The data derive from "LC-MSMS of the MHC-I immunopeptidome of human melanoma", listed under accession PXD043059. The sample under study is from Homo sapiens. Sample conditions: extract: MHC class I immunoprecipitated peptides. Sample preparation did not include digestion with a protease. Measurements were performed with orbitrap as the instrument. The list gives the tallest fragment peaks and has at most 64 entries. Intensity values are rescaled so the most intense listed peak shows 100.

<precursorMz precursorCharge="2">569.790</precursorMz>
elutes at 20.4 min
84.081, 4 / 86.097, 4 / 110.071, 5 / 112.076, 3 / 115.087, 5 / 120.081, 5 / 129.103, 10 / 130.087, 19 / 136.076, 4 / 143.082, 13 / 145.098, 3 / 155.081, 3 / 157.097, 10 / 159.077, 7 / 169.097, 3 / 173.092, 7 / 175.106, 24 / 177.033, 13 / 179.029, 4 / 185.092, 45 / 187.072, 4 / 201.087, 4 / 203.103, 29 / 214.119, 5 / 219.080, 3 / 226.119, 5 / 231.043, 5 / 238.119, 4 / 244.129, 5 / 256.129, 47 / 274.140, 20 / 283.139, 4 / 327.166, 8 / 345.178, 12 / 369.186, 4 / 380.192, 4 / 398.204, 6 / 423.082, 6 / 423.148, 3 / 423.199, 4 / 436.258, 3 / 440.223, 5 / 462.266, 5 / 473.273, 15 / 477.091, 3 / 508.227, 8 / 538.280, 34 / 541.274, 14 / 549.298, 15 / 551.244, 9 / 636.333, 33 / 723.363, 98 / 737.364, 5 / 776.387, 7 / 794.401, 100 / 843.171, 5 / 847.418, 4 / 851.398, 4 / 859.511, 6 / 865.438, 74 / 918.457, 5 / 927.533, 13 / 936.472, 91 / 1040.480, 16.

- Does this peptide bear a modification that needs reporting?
  No reportable modification.

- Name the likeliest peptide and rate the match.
  TTAAASSSSVTR
Match confidence: almost certain, 99%
Not ruled out: none found

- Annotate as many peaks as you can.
  y4+	462.27
y5+	549.30
y6+	636.33
y7+	723.36
y8+	794.40
y9+	865.44
y10+	936.47
b2+	203.10
b3+	274.14
b4+	345.18
y8-H2O+	776.39
y10-H2O+	918.46
b2-H2O+	185.09
b3-H2O+	256.13
b4-H2O+	327.17
b5-H2O+	398.20
a2+	175.11
internal AA-CO	115.09
internal AA	143.08
internal TA-CO	145.10
internal TA-H2O	155.08
internal AS	159.08
internal TA	173.09
internal AAA	214.12
internal TAA-H2O	226.12
internal TAA	244.13